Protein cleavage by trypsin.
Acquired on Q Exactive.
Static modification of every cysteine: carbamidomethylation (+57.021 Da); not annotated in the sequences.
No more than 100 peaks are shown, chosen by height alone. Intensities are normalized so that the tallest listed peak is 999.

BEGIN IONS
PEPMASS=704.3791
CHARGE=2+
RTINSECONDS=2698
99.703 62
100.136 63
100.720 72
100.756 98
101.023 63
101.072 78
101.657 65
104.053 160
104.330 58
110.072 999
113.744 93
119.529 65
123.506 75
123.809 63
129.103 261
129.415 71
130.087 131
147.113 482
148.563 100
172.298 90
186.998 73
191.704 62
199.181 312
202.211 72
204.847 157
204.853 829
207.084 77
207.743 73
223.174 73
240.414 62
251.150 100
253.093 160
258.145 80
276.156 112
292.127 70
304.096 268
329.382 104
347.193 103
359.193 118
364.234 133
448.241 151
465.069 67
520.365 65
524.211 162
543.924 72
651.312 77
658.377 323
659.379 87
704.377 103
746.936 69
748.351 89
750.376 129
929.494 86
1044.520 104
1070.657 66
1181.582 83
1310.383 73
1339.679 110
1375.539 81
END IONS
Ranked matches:
- ILHDDGVPITAEK - near certain, 99%
Calculated monoisotopic mass: 1406.7405 Da
Precursor error: +2.2 ppm
Bonds covered: 9 of 12
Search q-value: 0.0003
Observed mass: 1406.744 Da
Specificity: one end was not made by the enzyme
Residues the ladder does not order: D5-G6, P8-I9
Interpreted peaks: 110.07: imm H; 129.10: y(1)-H2O+; 130.09: y(1)-NH3+; 147.11: y(1)+; 199.18: a(2)+; 251.15: internal-LH; 253.09: internal-HD; 258.15: y(2)-H2O+; 276.16: y(2)+; 347.19: y(3)+; 364.23: b(3)+; 448.24: y(4)+; 651.31: b(6)+; 658.38: y(6)+; 659.38: y(6)+ isotope; 704.38: p++; 750.38: b(7)+; 929.49: y(9)+; 1044.52: y(10)+; 1181.58: y(11)+